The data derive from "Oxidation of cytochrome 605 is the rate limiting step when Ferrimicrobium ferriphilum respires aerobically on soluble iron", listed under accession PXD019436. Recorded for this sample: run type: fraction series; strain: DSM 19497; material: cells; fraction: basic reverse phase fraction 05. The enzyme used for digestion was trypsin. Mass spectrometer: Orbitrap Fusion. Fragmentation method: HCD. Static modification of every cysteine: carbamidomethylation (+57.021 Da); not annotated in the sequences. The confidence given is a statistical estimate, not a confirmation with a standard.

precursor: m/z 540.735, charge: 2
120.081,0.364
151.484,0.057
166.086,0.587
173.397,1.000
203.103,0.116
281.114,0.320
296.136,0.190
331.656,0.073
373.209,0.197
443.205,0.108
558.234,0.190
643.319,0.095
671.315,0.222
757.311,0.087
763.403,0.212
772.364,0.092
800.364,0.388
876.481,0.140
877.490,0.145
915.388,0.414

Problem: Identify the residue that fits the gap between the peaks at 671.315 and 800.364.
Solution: The residue mass of glutamate (E) is 129.043, which matches the gap of 129.049.

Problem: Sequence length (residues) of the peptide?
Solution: It has 9 residues.

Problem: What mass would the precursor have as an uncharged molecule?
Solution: First m/z − 1.00728, then × 2: 1079.455 Da.

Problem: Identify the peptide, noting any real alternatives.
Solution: TGHFDLEDF [99%]

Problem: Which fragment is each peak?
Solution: 120.081 imm F | 166.086 y1 | 281.114 y2 | 296.136 b3 | 443.205 b4 | 558.234 b5 | 643.319 a6 | 671.315 b6 | 772.364 a7 | 800.364 b7 | 915.388 b8